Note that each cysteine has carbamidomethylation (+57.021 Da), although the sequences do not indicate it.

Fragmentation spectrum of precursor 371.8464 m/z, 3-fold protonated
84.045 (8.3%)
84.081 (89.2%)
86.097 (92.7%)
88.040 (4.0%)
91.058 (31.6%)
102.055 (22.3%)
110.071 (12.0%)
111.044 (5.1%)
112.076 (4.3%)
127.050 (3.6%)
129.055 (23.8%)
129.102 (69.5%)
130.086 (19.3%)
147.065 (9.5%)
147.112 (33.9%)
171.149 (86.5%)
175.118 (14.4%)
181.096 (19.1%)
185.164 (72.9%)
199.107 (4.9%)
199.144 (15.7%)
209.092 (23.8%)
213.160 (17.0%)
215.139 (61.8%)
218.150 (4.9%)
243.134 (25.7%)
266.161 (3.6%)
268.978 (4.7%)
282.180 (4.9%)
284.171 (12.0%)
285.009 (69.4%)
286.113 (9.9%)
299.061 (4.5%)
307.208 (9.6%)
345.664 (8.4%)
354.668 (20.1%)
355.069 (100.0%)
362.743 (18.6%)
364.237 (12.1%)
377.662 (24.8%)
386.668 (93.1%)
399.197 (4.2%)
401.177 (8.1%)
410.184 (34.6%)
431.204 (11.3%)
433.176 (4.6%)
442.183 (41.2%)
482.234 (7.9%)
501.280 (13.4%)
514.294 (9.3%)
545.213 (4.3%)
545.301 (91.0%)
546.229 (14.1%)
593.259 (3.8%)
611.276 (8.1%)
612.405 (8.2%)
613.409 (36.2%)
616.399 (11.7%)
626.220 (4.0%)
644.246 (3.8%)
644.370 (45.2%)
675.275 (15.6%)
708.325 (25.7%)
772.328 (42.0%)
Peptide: VLEPEDM[Oxidation]HK, probability 99%
Molecular formula: C47H76N12O17S
Precursor error: +0.1 ppm
Explained intensity: 47%
Backbone bonds with an ion: 7 of 8
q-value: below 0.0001
Annotated peaks:
immonium E-H2O	84.045
immonium K-NH3	84.081
immonium L/I	86.097
immonium D	88.040
immonium E	102.055
immonium H	110.071
y1-H2O	129.102
y1-NH3	130.086
y1	147.112
a2	185.164
b2	213.160
y2-H2O	266.161
y2	284.171
y6-CH4SO 2+	354.668
y6-H2O 2+	377.662
y6 2+	386.668
y3	431.204
y7-H2O 2+	442.183
y4-CH4SO	482.234
y4	546.229
y5-CH4SO	611.276
int. PEDM[Oxidation]H	626.220
y5	675.275
y6-CH4SO	708.325
y6	772.328

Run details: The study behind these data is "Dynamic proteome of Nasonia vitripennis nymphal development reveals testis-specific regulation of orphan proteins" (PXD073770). The sample originates from Nasonia vitripennis. Cleaved with trypsin. MS used: Q Exactive HF.